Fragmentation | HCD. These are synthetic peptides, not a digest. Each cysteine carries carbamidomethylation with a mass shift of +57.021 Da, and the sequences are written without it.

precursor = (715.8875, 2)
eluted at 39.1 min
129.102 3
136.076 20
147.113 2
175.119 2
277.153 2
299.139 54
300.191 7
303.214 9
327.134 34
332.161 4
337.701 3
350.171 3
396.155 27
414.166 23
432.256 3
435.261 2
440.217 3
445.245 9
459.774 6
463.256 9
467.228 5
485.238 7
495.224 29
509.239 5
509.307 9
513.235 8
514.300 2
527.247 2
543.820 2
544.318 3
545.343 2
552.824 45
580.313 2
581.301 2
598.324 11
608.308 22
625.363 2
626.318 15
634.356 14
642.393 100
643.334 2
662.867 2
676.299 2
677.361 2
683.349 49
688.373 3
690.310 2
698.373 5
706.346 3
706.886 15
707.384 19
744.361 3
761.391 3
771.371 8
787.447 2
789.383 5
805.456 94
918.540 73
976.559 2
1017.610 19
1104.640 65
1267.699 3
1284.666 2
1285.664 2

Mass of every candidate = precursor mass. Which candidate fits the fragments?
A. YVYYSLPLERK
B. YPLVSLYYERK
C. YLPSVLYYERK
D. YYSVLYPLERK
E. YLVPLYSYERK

YYSVLYPLERK, labeled D. A count of matched b and y ions gives 10 for A, 6 for B, 7 for C, 20 for D and 7 for E.

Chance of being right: 99%
Matched peaks:
642.393 → y5
805.456 → y6
918.540 → y7
1104.640 → y9
299.139 → a2
552.824 → y9²⁺
327.134 → b2
495.224 → b4-H2O
396.155 → b3-H2O
414.166 → b3
608.308 → b5-H2O
136.076 → Imm-Y
1017.610 → y8
707.384 → p-H2O²⁺ M+1
706.886 → p-H2O²⁺
626.318 → b5
634.356 → y10²⁺
598.324 → a5
463.256 → internal YSVL
509.307 → y8²⁺
303.214 → y2
513.235 → b4
771.371 → b6-H2O
485.238 → a4
300.191 → internal SVL
459.774 → y7²⁺
789.383 → b6
332.161 → internal YSV-H2O
761.391 → a6
350.171 → internal YSV
129.102 → y1-H2O
1267.699 → y10
432.256 → y3
625.363 → y5-NH3
545.343 → y4
147.113 → y1
787.447 → y6-H2O
1285.664 → b10 M+1
1284.666 → b10
277.153 → internal LY
543.820 → y9-H2O²⁺